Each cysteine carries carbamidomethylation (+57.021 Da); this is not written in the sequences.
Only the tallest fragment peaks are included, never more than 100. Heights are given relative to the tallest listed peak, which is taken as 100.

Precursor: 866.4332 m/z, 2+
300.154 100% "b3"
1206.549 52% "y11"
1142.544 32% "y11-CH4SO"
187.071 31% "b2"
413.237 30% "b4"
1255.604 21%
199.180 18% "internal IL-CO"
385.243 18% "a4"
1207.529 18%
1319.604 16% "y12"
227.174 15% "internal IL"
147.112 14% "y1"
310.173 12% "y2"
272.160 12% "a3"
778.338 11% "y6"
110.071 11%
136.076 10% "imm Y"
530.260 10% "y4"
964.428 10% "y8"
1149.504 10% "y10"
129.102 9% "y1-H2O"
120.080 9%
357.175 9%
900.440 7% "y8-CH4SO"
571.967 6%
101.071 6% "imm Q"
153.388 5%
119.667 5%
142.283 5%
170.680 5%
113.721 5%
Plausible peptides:
- GEILIGGQSVTM(+15.99)GYYK (confidence 99%)
PTMs: oxidation on M12
Molecular formula: C77H122N18O25S
Precursor mass error: -1.8 ppm
Explained intensity: 81%
Cleavages seen: 10 of 15
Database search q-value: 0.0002
Protein: Fatty acid CoA ligase Acsl3 (ACSL3, O95573)
Neutral mass: 1730.852 Da
Order not shown by the fragments: G1-E2, G7-Q8, S9-V10, T11-M12, G13-Y14

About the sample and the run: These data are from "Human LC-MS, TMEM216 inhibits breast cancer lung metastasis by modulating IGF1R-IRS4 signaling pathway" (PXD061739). The material is from Homo sapiens. Anti-Flag affinity purification from Flag-TMEM216 293FT cell extracts, SDS-PAGE with Coomassie staining, band excision, trypsin digestion, nanoLC-MS/MS on Q Exactive, MASCOT search. Sample conditions: strain: 293FT; material: cells; genotype: Flag-TMEM216 expression; treatment: Flag pull-down, bait TMEM216; extract: anti-Flag affinity eluate, SDS-PAGE gel band. The protein sample was treated with trypsin for digestion. Tandem mass spectra were obtained on Q Exactive by means of HCD fragmentation.